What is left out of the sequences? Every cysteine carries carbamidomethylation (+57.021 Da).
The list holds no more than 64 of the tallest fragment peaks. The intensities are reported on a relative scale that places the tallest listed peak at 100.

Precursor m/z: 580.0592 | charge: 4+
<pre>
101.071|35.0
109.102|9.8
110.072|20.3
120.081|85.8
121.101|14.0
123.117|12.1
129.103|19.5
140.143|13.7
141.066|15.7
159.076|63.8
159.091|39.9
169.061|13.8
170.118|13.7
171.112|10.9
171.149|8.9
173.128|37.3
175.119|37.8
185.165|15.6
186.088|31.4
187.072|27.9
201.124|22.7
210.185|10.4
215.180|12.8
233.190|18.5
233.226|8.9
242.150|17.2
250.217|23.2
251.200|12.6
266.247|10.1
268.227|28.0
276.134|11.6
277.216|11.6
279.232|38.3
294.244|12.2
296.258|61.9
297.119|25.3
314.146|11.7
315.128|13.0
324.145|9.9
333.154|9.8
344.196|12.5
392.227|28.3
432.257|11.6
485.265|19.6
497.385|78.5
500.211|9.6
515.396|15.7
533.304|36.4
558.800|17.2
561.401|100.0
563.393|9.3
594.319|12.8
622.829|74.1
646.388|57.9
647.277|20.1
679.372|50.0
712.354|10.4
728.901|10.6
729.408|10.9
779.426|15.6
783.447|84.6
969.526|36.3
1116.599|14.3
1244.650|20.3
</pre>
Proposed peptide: DAQGQFLTVIGAFWHLTKER, confident, 99%
PTMs: none; Formula: C107H161N29O29; Theoretical neutral mass: 2316.2015 Da; Bond coverage: 16 of 19
What each peak is: 175.119: y1, 432.257: y3, 533.304: y4, 646.388: y5, 783.447: y6, 392.227: y6²⁺, 969.526: y7, 485.265: y7²⁺, 1116.599: y8, 558.800: y8²⁺, 594.319: y9²⁺, 1244.650: y10, 622.829: y10²⁺, 679.372: y11²⁺, 728.901: y12²⁺, 779.426: y13²⁺, 187.072: b2, 315.128: b3, 500.211: b5, 647.277: b6, 169.061: b2-H2O, 297.119: b3-H2O, 159.076: a2, 171.112: internal IG, 173.128: internal TV-CO, 186.088: internal QG, 201.124: internal TV, 242.150: internal IGA, 276.134: internal QF, 314.146: internal QGQ, 324.145: internal WH, 333.154: internal GQF, 101.071: imm(Q), 110.072: imm(H), 120.081: imm(F), 159.091: imm(W), 729.408: y12²⁺ 13C

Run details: The sample is from Homo sapiens. Sample conditions: material: peripheral blood mononuclear cells; treatment: untreated control; extract: nuclear proteins; method: Q Exactive LC-MS/MS. The proteins underwent trypsin digestion. Peptides were fragmented with HCD.